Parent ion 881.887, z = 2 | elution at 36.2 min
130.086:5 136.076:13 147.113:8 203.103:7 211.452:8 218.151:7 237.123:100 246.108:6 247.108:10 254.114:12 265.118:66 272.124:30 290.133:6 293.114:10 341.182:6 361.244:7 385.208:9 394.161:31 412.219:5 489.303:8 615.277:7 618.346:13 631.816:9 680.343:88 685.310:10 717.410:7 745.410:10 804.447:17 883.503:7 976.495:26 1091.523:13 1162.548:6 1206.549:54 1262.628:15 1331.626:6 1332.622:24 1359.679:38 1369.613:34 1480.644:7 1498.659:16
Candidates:
  TYEYN[Deamidated]DGDSVEQTLK: high, 99%
Mods: deamidation on N5
Formula: C75H111N17O32
Calculated monoisotopic mass: 1761.7581 Da
Bonds covered: 11 of 14
Protein's organism: Synechocystis sp.
Identified fragments:
130.086 5 y1-NH3
136.076 13 Y immonium
147.113 8 y1
203.103 7 ?
211.452 8 ?
218.151 7 ?
237.123 100 a2
246.108 6 ?
247.108 10 b2-H2O
254.114 12 ?
265.118 66 b2
272.124 30 ?
290.133 6 ?
293.114 10 internal YE
341.182 6 ?
361.244 7 y3
385.208 9 ?
394.161 31 b3
412.219 5 ?
489.303 8 y4
615.277 7 ?
618.346 13 y5
631.816 9 ?
680.343 88 ?
685.310 10 y12(2+)
717.410 7 y6
745.410 10 ?
804.447 17 y7
883.503 7 ?
976.495 26 y9
1091.523 13 y10
1162.548 6 ?
1206.549 54 y11
1262.628 15 ?
1331.626 6 ?
1332.622 24 ?
1359.679 38 ?
1369.613 34 y12
1480.644 7 y13-H2O
1498.659 16 y13

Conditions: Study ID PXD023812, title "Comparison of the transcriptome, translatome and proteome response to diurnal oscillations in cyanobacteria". The sample comes from Synechocystis sp. PCC 6803 substr. GT-I. The sample: strain: PCC 6803 substrain GT-I; material: cells; medium: BG-11; setting: turbidostat photobioreactor, artificial day-night light regime, 7% CO2. Proteolysis was carried out with trypsin. Fragmentation by HCD; spectra measured on Q Exactive HF.